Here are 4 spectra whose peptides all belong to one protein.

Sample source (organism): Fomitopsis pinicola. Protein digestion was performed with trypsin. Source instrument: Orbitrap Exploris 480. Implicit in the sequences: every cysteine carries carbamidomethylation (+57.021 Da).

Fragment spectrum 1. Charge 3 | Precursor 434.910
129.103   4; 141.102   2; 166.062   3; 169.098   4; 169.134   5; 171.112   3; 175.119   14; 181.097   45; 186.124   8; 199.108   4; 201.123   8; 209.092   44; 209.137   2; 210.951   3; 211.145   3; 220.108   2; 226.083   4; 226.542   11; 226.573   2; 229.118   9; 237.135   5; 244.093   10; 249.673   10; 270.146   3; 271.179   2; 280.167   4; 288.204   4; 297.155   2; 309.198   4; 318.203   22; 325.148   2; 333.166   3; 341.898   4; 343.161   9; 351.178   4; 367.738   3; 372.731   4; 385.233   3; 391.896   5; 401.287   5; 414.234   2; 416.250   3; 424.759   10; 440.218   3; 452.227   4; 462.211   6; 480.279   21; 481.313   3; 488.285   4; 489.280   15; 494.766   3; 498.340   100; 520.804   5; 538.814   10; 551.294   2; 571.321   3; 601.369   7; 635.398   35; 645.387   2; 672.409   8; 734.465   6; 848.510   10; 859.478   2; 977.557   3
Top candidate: EPVENVHPIIR
Probability correct: 0.99
Other candidates: none
Peak assignments: 175.119 [y1], 288.204 [y2], 401.287 [y3], 498.340 [y4], 249.673 [y4²⁺], 635.398 [y5], 318.203 [y5²⁺], 734.465 [y6], 367.738 [y6²⁺], 848.510 [y7], 424.759 [y7²⁺], 977.557 [y8], 489.280 [y8²⁺], 538.814 [y9²⁺], 391.896 [y10³⁺], 271.179 [y2-NH3], 481.313 [y4-NH3], 416.250 [y7-NH3²⁺], 480.279 [y8-H2O²⁺], 209.092 [b2-H2O], 199.108 [a2], 201.123 [internal-VE-CO], 211.145 [internal-PI], 226.083 [internal-EN-H2O], 229.118 [internal-VE], 237.135 [internal-VH], 244.093 [internal-EN], 325.148 [internal-VEN-H2O], 343.161 [internal-VEN], 351.178 [internal-NVH]
Likely interfering peptide: TPALVVDR (2+), giving 270.146 [b3], 488.285 [y4], 601.369 [y5], 672.409 [y6]

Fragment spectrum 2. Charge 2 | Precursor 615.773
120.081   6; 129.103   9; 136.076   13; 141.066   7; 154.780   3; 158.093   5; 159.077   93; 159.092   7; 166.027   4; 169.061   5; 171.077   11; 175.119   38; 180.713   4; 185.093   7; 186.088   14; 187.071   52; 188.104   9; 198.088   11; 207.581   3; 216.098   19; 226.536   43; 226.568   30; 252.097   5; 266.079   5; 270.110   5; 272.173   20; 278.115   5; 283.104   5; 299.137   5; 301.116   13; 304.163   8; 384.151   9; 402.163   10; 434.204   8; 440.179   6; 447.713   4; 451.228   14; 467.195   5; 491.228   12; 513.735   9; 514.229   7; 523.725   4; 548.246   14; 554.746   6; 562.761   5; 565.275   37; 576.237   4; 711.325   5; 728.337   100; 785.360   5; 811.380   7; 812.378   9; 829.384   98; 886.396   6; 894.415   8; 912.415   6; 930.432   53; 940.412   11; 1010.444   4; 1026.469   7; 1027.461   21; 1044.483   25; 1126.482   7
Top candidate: DANTTYNFER
Probability correct: 0.99
Other candidates: none
Peak assignments: 175.119 [y1], 304.163 [y2], 451.228 [y3], 565.275 [y4], 728.337 [y5], 829.384 [y6], 930.432 [y7], 1044.483 [y8], 187.071 [b2], 301.116 [b3], 402.163 [b4], 158.093 [y1-NH3], 434.204 [y3-NH3], 548.246 [y4-NH3], 811.380 [y6-H2O], 912.415 [y7-H2O], 1026.469 [y8-H2O], 1027.461 [y8-NH3], 513.735 [y8-H2O²⁺], 514.229 [y8-NH3²⁺], 169.061 [b2-H2O], 283.104 [b3-H2O], 384.151 [b4-H2O], 159.077 [a2], 186.088 [internal-AN], 188.104 [internal-NT-CO], 198.088 [internal-NT-H2O], 216.098 [internal-NT], 278.115 [internal-YN], 120.081 [imm F], 136.076 [imm Y]

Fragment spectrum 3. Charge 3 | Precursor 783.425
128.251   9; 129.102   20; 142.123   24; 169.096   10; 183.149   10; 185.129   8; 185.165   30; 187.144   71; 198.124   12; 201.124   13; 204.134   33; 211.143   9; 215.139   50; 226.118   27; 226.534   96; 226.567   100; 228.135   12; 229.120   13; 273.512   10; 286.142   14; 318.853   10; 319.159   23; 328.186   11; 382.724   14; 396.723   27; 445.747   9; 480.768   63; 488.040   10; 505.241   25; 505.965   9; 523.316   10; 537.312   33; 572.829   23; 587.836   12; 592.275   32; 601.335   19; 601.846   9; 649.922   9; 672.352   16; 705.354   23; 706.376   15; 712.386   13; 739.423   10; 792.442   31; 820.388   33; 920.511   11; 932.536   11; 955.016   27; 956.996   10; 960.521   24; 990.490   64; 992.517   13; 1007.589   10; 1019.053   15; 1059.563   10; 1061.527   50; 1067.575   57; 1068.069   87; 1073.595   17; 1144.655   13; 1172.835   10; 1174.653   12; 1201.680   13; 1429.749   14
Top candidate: ITPQAERPIPALAGLDLSWDGK
Probability correct: 0.99
Other candidates: none
Peak assignments: 204.134 [y2], 319.159 [y3], 505.241 [y4], 592.275 [y5], 705.354 [y6], 820.388 [y7], 990.490 [y9], 1061.527 [y10], 955.016 [y18²⁺], 1019.053 [y19²⁺], 1067.575 [y20²⁺], 215.139 [b2], 1174.653 [b11], 587.836 [b11²⁺], 129.102 [y1-H2O], 187.144 [a2], 286.142 [internal-GLD], 1068.069 [y20²⁺+i]

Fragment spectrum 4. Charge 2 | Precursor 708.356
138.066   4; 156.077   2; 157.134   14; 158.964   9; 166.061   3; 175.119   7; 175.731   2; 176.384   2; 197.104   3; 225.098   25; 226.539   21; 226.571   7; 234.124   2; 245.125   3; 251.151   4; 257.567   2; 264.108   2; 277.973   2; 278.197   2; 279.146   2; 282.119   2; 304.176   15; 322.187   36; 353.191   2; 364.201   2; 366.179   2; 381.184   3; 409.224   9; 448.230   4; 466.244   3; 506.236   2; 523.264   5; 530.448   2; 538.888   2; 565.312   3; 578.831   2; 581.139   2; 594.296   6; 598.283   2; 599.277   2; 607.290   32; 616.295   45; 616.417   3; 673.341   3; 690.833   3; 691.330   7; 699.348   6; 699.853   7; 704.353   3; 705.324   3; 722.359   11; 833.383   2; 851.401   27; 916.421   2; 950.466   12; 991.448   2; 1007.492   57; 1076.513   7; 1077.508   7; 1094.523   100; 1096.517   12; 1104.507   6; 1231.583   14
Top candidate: AIHSGVEQANFSR
Probability correct: 0.99
Other candidates: none
Peak assignments: 175.119 [y1], 523.264 [y4], 594.296 [y5], 722.359 [y6], 851.401 [y7], 950.466 [y8], 1094.523 [y10], 1231.583 [y11], 616.295 [y11²⁺], 322.187 [b3], 409.224 [b4], 466.244 [b5], 565.312 [b6], 1007.492 [b10], 245.125 [y2-NH3], 506.236 [y4-NH3], 704.353 [y6-H2O], 1076.513 [y10-H2O], 607.290 [y11-H2O²⁺], 304.176 [b3-H2O], 448.230 [b5-H2O], 157.134 [a2], 699.348 [prec-H2O²⁺], 197.104 [internal-HS-CO], 225.098 [internal-HS], 251.151 [internal-IH], 264.108 [internal-HSG-H2O], 282.119 [internal-HSG], 699.853 [prec-H2O²⁺+i], 1077.508 [y10-H2O+i]

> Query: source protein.
TauD/TfdA-like domain-containing protein (FOMPIDRAFT_1046262, S8FT35, Fomitopsis schrenkii).

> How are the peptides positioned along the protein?
DANTTYNFER (167-176), AIHSGVEQANFSR (238-250), EPVENVHPIIR (261-271), ITPQAERPIPALAGLDLSWDGK (355-376).

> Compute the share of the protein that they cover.
15%, that is 56 of 380 residues.